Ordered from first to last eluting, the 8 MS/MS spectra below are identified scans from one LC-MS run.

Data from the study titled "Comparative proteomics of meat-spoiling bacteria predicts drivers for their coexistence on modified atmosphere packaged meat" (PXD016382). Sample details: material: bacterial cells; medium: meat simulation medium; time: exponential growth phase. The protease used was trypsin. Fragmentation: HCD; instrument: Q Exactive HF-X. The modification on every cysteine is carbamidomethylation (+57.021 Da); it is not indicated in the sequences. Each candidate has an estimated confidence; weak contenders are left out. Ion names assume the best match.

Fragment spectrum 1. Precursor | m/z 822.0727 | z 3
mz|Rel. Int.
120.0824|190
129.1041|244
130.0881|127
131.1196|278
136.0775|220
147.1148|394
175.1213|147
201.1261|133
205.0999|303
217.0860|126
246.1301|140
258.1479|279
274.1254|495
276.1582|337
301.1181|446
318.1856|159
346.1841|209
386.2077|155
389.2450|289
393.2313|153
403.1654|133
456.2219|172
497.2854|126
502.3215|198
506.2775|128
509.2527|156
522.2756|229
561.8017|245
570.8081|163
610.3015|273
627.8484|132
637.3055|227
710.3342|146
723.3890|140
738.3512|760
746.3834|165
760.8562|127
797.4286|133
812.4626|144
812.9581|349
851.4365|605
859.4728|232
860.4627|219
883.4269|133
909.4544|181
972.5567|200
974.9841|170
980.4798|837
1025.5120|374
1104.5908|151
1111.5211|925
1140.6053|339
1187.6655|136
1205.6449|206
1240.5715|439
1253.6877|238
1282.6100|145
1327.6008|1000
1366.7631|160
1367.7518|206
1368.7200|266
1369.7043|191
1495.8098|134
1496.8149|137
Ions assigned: 175.1213 (y1) | 346.1841 (y3) | 509.2527 (y4) | 610.3015 (y5) | 723.3890 (y6) | 909.4544 (y8) | 1282.6100 (y11) | 710.3342 (y12^2) | 760.8562 (y13^2) | 974.9841 (y17^2) | 1025.5120 (y18^2) | 301.1181 (b3) | 136.0775 (imm(Y))
Peptide call: ADNLTALMITHNMQDALTYGNR via the M+1 peak
Estimated confidence: 0.98

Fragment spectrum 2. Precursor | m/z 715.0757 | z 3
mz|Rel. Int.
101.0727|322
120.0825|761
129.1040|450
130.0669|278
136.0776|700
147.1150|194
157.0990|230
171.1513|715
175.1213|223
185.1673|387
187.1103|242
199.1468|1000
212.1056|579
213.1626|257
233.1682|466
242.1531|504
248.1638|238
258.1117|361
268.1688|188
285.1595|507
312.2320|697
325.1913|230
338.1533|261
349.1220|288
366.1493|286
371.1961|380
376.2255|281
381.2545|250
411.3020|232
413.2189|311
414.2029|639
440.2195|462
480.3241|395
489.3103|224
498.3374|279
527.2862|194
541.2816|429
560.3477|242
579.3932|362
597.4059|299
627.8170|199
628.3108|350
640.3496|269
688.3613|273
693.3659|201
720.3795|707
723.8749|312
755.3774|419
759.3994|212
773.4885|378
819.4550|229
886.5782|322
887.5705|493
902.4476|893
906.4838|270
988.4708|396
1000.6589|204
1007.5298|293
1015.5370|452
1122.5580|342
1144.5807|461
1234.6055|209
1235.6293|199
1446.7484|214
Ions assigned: 147.1150 (y1) | 248.1638 (y2) | 376.2255 (y3) | 489.3103 (y4) | 560.3477 (y5) | 720.3795 (y6) | 819.4550 (y7) | 906.4838 (y8) | 1007.5298 (y9) | 1122.5580 (y10) | 1446.7484 (y13) | 723.8749 (y13^2) | 199.1468 (b2) | 312.2320 (b3) | 411.3020 (b4) | 498.3374 (b5) | 597.4059 (b6) | 129.1040 (y1-H2O) | 480.3241 (b5-H2O) | 579.3932 (b6-H2O) | 171.1513 (a2) | 325.1913 (internal PNI) | 440.2195 (internal PNID) | 101.0727 (imm(Q))
Peptide call: VVLVSVVPNIDTSVCAIQTK via the M+1 peak
Estimated confidence: 0.99

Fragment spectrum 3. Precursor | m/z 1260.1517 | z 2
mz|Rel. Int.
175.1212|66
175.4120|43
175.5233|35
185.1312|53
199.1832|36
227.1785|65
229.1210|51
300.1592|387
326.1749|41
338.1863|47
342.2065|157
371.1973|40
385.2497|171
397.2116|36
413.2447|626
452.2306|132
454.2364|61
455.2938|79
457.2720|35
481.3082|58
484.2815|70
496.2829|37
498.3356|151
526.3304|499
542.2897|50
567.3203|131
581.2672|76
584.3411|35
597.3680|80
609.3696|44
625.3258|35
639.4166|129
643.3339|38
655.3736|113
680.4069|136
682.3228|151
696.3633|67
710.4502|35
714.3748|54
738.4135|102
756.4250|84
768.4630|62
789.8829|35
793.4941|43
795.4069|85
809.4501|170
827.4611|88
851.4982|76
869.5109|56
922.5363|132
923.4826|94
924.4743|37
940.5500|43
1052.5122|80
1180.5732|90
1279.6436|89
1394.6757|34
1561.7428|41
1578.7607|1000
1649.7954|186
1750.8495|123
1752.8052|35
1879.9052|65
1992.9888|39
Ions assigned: 175.1212 (y1) | 338.1863 (y2) | 452.2306 (y3) | 682.3228 (y5) | 795.4069 (y6) | 1052.5122 (y8) | 1180.5732 (y9) | 1279.6436 (y10) | 1394.6757 (y11) | 1578.7607 (y13) | 789.8829 (y13^2) | 1649.7954 (y14) | 1750.8495 (y15) | 1879.9052 (y16) | 1992.9888 (y17) | 185.1312 (b2) | 300.1592 (b3) | 413.2447 (b4) | 526.3304 (b5) | 639.4166 (b6) | 768.4630 (b7) | 869.5109 (b8) | 940.5500 (b9) | 1561.7428 (y13-NH3) | 851.4982 (b8-H2O) | 922.5363 (b9-H2O) | 385.2497 (a4) | 498.3356 (a5) | 199.1832 (internal LI-CO) | 227.1785 (internal LI) | 229.1210 (internal LD) | 342.2065 (internal LDL) | 371.1973 (internal EQL) | 455.2938 (internal LDLI) | 457.2720 (internal IIET)
Peptide call: ALDLIIETAPSDVQEQLTENYR via the M+1 peak
Estimated confidence: 0.99

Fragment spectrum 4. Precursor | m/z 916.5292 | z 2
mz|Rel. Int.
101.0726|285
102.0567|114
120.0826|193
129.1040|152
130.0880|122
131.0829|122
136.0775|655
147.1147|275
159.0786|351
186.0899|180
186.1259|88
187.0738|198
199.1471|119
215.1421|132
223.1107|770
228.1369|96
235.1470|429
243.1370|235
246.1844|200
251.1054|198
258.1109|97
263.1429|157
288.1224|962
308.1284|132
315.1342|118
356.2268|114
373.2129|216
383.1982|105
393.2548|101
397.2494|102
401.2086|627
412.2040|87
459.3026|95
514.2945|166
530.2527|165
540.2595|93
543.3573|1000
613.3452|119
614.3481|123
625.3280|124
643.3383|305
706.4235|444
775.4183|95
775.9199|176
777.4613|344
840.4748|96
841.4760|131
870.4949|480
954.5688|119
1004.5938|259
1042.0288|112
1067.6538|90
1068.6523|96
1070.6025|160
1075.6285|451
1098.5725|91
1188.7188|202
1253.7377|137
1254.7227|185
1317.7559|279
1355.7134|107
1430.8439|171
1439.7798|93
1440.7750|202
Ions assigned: 147.1147 (y1) | 246.1844 (y2) | 543.3573 (y5) | 706.4235 (y6) | 777.4613 (y7) | 1004.5938 (y9) | 1075.6285 (y10) | 1188.7188 (y11) | 1317.7559 (y12) | 1430.8439 (y13) | 159.0786 (b2) | 288.1224 (b3) | 401.2086 (b4) | 514.2945 (b5) | 643.3383 (b6) | 129.1040 (y1-H2O) | 130.0880 (y1-NH3) | 383.1982 (b4-H2O) | 625.3280 (b6-H2O) | 131.0829 (a2) | 373.2129 (a4) | 186.0899 (internal AN) | 215.1421 (internal EI-CO) | 228.1369 (internal NL) | 243.1370 (internal EI) | 397.2494 (internal PSIV) | 102.0567 (imm(E)) | 136.0775 (imm(Y))
Peptide call: SAEIIEIANLAYPSIVK via the M+1 peak
Estimated confidence: 0.99

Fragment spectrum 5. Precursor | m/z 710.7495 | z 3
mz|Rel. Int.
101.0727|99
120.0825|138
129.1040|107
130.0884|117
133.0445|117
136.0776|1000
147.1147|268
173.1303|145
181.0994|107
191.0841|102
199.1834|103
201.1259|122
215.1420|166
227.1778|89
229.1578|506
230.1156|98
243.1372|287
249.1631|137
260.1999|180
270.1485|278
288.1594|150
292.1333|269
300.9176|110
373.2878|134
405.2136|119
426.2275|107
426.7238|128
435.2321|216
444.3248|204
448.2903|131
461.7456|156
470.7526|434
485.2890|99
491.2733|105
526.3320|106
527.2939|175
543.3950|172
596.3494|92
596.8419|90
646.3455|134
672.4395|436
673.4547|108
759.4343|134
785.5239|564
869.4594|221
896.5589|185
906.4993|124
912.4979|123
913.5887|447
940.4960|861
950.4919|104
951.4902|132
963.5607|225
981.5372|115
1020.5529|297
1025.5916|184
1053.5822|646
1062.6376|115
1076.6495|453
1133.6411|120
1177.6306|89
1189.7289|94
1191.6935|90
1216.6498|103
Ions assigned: 147.1147 (y1) | 260.1999 (y2) | 373.2878 (y3) | 444.3248 (y4) | 543.3950 (y5) | 672.4395 (y6) | 785.5239 (y7) | 913.5887 (y8) | 1076.6495 (y9) | 1189.7289 (y10) | 485.2890 (b4) | 869.4594 (b8) | 435.2321 (b8^2) | 940.4960 (b9) | 470.7526 (b9^2) | 1053.5822 (b10) | 527.2939 (b10^2) | 1216.6498 (b11) | 129.1040 (y1-H2O) | 130.0884 (y1-NH3) | 896.5589 (y8-NH3) | 448.2903 (y8-H2O^2) | 426.2275 (b8-H2O^2) | 426.7238 (b8-NH3^2) | 461.7456 (b9-H2O^2) | 912.4979 (a9) | 1025.5916 (a10) | 199.1834 (internal LL-CO) | 215.1420 (internal LE-CO) | 227.1778 (internal LL) | 230.1156 (internal TGA) | 243.1372 (internal LE) | 292.1333 (internal YQ) | 101.0727 (imm(Q)) | 136.0776 (imm(Y))
Peptide call: NTRLPETGALYQLEVALLK via the M+1 peak
Estimated confidence: 0.99

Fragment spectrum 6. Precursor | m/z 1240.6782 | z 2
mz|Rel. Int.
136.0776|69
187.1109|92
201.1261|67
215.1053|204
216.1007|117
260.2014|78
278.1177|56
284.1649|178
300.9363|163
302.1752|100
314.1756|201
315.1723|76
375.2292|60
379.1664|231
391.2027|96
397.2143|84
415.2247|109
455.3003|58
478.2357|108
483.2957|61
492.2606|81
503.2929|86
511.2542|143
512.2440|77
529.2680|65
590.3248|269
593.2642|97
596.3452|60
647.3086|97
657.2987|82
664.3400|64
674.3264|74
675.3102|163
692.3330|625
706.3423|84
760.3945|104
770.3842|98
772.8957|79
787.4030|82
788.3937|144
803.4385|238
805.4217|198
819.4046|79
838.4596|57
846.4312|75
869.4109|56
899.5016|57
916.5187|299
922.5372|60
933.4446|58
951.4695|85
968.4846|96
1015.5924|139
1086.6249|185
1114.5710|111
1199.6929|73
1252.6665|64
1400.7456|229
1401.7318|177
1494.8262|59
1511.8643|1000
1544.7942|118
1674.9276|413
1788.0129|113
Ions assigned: 260.2014 (y2) | 375.2292 (y3) | 503.2929 (y5) | 590.3248 (y6) | 803.4385 (y8) | 916.5187 (y9) | 1015.5924 (y10) | 1086.6249 (y11) | 1511.8643 (y15) | 1674.9276 (y16) | 1788.0129 (y17) | 215.1053 (b2) | 314.1756 (b3) | 415.2247 (b4) | 529.2680 (b5) | 692.3330 (b6) | 805.4217 (b7) | 968.4846 (b8) | 899.5016 (y9-NH3) | 1494.8262 (y15-NH3) | 397.2143 (b4-H2O) | 511.2542 (b5-H2O) | 512.2440 (b5-NH3) | 674.3264 (b6-H2O) | 675.3102 (b6-NH3) | 787.4030 (b7-H2O) | 788.3937 (b7-NH3) | 187.1109 (a2) | 664.3400 (a6) | 201.1261 (internal VT) | 216.1007 (internal TN) | 278.1177 (internal NY) | 315.1723 (internal VTN) | 379.1664 (internal TNY) | 391.2027 (internal NYI) | 478.2357 (internal VTNY) | 596.3452 (internal PNTLAV) | 136.0776 (imm(Y))
Peptide call: DVVTNYIYPNTLAVLNVSGADLK via the M+1 peak
Estimated confidence: 0.99

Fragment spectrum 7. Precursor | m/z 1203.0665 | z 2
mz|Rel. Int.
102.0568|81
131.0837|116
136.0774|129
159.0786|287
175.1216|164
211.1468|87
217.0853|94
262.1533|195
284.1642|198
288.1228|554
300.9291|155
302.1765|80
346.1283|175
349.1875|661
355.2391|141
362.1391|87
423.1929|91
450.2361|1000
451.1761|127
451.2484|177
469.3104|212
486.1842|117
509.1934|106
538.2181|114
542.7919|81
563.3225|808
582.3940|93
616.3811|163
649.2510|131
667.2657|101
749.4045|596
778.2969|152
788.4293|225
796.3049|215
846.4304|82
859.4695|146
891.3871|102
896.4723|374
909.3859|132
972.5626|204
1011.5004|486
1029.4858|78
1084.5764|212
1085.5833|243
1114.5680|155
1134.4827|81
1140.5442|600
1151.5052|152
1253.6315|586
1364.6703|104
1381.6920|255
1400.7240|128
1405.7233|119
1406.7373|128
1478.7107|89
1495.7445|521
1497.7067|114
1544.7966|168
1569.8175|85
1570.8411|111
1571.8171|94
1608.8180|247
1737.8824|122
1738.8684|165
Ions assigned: 175.1216 (y1) | 262.1533 (y2) | 349.1875 (y3) | 450.2361 (y4) | 563.3225 (y5) | 749.4045 (y6) | 896.4723 (y7) | 1011.5004 (y8) | 1140.5442 (y9) | 1253.6315 (y10) | 1381.6920 (y11) | 1495.7445 (y12) | 1608.8180 (y13) | 1737.8824 (y14) | 159.0786 (b2) | 288.1228 (b3) | 538.2181 (b5) | 667.2657 (b6) | 796.3049 (b7) | 909.3859 (b8) | 1151.5052 (b10) | 1364.6703 (y11-NH3) | 1478.7107 (y12-NH3) | 649.2510 (b6-H2O) | 778.2969 (b7-H2O) | 891.3871 (b8-H2O) | 1134.4827 (b10-NH3) | 131.0837 (a2) | 217.0853 (internal SE) | 284.1642 (internal LTS-H2O) | 302.1765 (internal LTS) | 346.1283 (internal SEE) | 509.1934 (internal EYSE) | 102.0568 (imm(E)) | 136.0774 (imm(Y))
Peptide call: SAEYSEELNQLEDFWLTSSR via the M+1 peak
Estimated confidence: 0.99

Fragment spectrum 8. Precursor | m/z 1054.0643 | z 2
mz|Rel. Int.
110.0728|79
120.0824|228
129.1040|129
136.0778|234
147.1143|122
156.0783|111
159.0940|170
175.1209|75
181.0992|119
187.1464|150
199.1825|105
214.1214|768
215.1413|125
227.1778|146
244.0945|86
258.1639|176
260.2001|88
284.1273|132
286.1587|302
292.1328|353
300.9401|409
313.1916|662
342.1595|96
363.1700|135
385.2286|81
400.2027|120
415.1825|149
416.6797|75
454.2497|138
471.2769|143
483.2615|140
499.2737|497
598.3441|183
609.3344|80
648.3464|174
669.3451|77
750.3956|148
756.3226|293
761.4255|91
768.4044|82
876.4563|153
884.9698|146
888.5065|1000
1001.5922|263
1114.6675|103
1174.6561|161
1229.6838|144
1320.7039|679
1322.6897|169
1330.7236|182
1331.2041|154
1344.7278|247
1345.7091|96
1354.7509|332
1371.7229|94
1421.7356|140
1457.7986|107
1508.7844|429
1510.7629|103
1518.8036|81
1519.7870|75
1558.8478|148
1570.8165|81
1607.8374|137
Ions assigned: 147.1143 (y1) | 648.3464 (y5) | 761.4255 (y6) | 876.4563 (y7) | 1320.7039 (y11) | 1421.7356 (y12) | 1508.7844 (y13) | 1607.8374 (y14) | 214.1214 (b2) | 313.1916 (b3) | 499.2737 (b4) | 598.3441 (b5) | 1345.7091 (b12) | 129.1040 (y1-H2O) | 768.4044 (b7-H2O) | 471.2769 (a4) | 385.2286 (internal VWV) | 400.2027 (internal NVW) | 120.0824 (imm(F)) | 159.0940 (imm(W))
Peptide call: VNVWVSTPSFIDICLLDK via the M+1 peak
Estimated confidence: 0.98